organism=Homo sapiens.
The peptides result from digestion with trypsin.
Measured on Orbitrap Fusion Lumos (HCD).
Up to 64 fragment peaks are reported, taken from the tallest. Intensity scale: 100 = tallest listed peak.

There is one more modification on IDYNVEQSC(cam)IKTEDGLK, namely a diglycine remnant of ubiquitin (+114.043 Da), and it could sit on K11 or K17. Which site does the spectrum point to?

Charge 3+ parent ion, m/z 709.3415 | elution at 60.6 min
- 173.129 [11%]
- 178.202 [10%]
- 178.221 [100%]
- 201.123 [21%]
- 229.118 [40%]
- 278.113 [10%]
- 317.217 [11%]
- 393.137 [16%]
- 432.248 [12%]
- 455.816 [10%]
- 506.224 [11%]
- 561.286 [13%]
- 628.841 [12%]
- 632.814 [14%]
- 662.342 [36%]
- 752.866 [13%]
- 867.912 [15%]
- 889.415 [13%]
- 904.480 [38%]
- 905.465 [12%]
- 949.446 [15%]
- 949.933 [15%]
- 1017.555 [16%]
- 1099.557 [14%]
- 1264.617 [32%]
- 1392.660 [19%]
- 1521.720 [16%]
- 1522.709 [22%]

The site is K11, and the peptide is written IDYNVEQSC(cam)IK(gg)TEDGLK. Ion(s) y4 at 432.248, y5 at 561.286 and y6 at 662.342: match for K11, no match for K17.

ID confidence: 99%
Fragment matches: 317.217 = y3; 432.248 = y4; 561.286 = y5; 662.342 = y6; 904.480 = y7; 1017.555 = y8; 1264.617 = y10; 632.814 = y10^2; 1392.660 = y11; 1521.720 = y12; 867.912 = y14^2; 949.446 = y15^2; 229.118 = b2; 506.224 = b4; 201.123 = a2; 278.113 = int. YN; 393.137 = int. DYN